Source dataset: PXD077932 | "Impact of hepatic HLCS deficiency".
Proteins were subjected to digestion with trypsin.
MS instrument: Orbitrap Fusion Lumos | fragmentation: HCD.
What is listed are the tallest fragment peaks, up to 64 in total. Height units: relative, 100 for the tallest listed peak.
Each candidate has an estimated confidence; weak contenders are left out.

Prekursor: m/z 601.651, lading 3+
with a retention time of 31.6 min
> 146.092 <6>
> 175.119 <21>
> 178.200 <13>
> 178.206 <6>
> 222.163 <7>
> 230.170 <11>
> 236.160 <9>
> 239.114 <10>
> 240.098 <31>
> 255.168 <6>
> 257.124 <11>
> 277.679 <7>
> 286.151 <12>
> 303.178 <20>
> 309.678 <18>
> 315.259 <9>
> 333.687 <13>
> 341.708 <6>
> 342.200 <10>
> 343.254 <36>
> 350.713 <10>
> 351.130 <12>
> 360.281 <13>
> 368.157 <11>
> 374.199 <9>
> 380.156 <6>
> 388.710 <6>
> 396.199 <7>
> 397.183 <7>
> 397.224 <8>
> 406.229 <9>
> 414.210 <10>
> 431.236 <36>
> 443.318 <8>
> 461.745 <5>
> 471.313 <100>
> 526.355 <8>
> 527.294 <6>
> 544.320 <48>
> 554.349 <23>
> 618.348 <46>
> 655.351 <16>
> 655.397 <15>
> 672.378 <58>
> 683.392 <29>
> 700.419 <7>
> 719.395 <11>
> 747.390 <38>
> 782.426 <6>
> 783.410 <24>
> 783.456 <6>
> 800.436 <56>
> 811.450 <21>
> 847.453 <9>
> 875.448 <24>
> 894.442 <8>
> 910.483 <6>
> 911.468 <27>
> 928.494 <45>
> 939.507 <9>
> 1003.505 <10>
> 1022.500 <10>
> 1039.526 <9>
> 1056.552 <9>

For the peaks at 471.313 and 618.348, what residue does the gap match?
gap=147.035; residue=methionine (M) with oxidation; residue mass=147.035

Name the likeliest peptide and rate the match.
* (+229.16)-LQM(+15.99)EQQQQLQQR | 99%

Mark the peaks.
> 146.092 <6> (n/a)
> 175.119 <21> (y1)
> 178.200 <13> (n/a)
> 178.206 <6> (n/a)
> 222.163 <7> (n/a)
> 230.170 <11> (cleaved tag)
> 236.160 <9> (n/a)
> 239.114 <10> (n/a)
> 240.098 <31> (n/a)
> 255.168 <6> (n/a)
> 257.124 <11> (int QQ)
> 277.679 <7> (n/a)
> 286.151 <12> (y2-NH3)
> 303.178 <20> (y2)
> 309.678 <18> (n/a)
> 315.259 <9> (a1)
> 333.687 <13> (n/a)
> 341.708 <6> (n/a)
> 342.200 <10> (n/a)
> 343.254 <36> (b1)
> 350.713 <10> (n/a)
> 351.130 <12> (n/a)
> 360.281 <13> (n/a)
> 368.157 <11> (n/a)
> 374.199 <9> (n/a)
> 380.156 <6> (n/a)
> 388.710 <6> (n/a)
> 396.199 <7> (n/a)
> 397.183 <7> (n/a)
> 397.224 <8> (n/a)
> 406.229 <9> (n/a)
> 414.210 <10> (y3-NH3)
> 431.236 <36> (y3)
> 443.318 <8> (a2)
> 461.745 <5> (n/a)
> 471.313 <100> (b2)
> 526.355 <8> (n/a)
> 527.294 <6> (y4-NH3)
> 544.320 <48> (y4)
> 554.349 <23> (b3-CH4SO)
> 618.348 <46> (b3)
> 655.351 <16> (y5-NH3)
> 655.397 <15> (n/a)
> 672.378 <58> (y5)
> 683.392 <29> (b4-CH4SO)
> 700.419 <7> (n/a)
> 719.395 <11> (a4)
> 747.390 <38> (b4)
> 782.426 <6> (n/a)
> 783.410 <24> (y6-NH3)
> 783.456 <6> (n/a)
> 800.436 <56> (y6)
> 811.450 <21> (b5-CH4SO)
> 847.453 <9> (a5)
> 875.448 <24> (b5)
> 894.442 <8> (n/a)
> 910.483 <6> (n/a)
> 911.468 <27> (y7-NH3)
> 928.494 <45> (y7)
> 939.507 <9> (b6-CH4SO)
> 1003.505 <10> (b6)
> 1022.500 <10> (n/a)
> 1039.526 <9> (y8-NH3)
> 1056.552 <9> (y8)